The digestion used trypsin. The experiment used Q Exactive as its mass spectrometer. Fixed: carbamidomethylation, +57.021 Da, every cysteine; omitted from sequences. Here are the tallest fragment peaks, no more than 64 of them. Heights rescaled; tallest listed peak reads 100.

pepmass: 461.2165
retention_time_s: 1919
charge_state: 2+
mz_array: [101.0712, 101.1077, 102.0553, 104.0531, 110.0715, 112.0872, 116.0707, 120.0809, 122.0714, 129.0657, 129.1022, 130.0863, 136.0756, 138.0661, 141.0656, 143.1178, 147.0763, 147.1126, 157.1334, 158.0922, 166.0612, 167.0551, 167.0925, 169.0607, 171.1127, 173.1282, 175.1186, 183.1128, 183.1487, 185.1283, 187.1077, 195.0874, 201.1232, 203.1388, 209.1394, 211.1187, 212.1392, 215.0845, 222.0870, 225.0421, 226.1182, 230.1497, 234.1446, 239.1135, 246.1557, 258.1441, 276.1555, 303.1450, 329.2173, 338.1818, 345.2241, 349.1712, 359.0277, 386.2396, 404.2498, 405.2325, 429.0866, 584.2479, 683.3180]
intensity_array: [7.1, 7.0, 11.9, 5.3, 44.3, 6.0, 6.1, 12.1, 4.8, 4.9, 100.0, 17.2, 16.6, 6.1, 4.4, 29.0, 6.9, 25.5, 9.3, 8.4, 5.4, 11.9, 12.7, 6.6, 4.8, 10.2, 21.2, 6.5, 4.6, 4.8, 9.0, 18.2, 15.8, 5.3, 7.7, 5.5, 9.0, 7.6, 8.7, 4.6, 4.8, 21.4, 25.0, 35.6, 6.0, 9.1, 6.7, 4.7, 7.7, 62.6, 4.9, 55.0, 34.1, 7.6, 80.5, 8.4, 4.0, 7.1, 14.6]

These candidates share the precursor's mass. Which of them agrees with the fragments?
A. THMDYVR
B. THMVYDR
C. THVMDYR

Answer C: THVMDYR. For the b and y ions, the match counts are 3 for A, 3 for B and 5 for C.

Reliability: 85%
Annotation: 104.0531 (imm M), 110.0715 (imm H), 112.0872 (imm R-NH3), 136.0756 (imm Y), 158.0922 (y1-NH3), 175.1186 (y1), 211.1187 (a2), 239.1135 (b2), 338.1818 (b3), 584.2479 (b5), 683.3180 (y5)